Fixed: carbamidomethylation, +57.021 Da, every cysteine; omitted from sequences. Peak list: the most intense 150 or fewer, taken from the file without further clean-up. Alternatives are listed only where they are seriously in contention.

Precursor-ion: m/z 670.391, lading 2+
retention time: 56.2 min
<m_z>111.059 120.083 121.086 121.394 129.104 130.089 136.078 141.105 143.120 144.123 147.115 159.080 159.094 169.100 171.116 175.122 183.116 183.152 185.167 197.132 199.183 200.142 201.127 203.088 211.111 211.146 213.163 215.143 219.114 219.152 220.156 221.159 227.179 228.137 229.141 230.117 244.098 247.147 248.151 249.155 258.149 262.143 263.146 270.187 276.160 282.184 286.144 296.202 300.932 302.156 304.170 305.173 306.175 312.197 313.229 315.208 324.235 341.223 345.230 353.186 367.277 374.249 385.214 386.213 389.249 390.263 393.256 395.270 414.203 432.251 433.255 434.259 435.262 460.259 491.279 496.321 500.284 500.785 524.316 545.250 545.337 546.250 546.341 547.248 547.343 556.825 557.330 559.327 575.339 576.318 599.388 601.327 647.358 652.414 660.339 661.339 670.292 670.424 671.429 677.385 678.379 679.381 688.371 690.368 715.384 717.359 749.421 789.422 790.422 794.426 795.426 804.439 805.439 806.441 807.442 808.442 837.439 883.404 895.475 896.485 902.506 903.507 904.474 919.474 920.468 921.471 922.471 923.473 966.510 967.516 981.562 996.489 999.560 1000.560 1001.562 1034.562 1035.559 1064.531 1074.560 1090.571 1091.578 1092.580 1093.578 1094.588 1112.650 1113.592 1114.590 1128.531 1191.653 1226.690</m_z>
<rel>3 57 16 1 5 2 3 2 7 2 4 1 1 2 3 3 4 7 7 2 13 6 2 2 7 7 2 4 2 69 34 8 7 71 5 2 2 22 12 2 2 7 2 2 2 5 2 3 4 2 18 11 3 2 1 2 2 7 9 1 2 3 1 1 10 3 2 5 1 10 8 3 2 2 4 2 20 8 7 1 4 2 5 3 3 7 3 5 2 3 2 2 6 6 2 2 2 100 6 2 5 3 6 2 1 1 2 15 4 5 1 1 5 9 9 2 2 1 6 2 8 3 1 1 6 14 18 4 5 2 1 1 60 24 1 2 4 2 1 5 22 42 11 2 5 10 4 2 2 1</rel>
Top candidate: LNLPLTEVDGLR
Est. probability: 0.99
Modified residues: none; Elemental formula: C59H102N16O19; Calculated mass: 1338.7507 Da; Intensity explained: 27%; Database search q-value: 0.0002; Protein's organism: Carnobacterium maltaromaticum; Measured neutral mass: 1338.767 Da; Order not fixed by the main ion series: G10-L11
Annotated peaks: 175.122 = y1 | 345.230 = y3 | 460.259 = y4 | 559.327 = y5 | 688.371 = y6 | 789.422 = y7 | 902.506 = y8 | 999.560 = y9 | 500.284 = y9++ | 1112.650 = y10 | 556.825 = y10++ | 1226.690 = y11 | 228.137 = b2 | 341.223 = b3 | 652.414 = b6 | 386.213 = y7-H2O++ | 491.279 = y9-H2O++ | 211.111 = b2-NH3 | 1034.562 = b10-H2O | 1035.559 = b10-NH3 | 200.142 = a2 | 313.229 = a3 | 286.144 = internal DGL | 312.197 = internal PLT | 324.235 = internal LPL | 385.214 = internal VDGL | 229.141 = b2 M+1 | 500.785 = y9++ M+1 | 557.330 = y10++ M+1 | 790.422 = y7 M+1 | 903.507 = y8 M+1 | 1000.560 = y9 M+1 | 1001.562 = y9 M+2
Probably mixed in: IIFATFASNISR (2+), giving 227.179 = b2 | 374.249 = b3 | 576.318 = y5 | 647.358 = y6 | 794.426 = y7 | 895.475 = y8 | 966.510 = y9

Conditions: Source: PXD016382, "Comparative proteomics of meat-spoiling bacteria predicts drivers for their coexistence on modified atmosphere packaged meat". Experimental condition: material: bacterial cells; medium: meat simulation medium; time: exponential growth phase. Proteolytic enzyme: trypsin. The peptide ions were fragmented by HCD; the mass spectrometer was Q Exactive HF-X.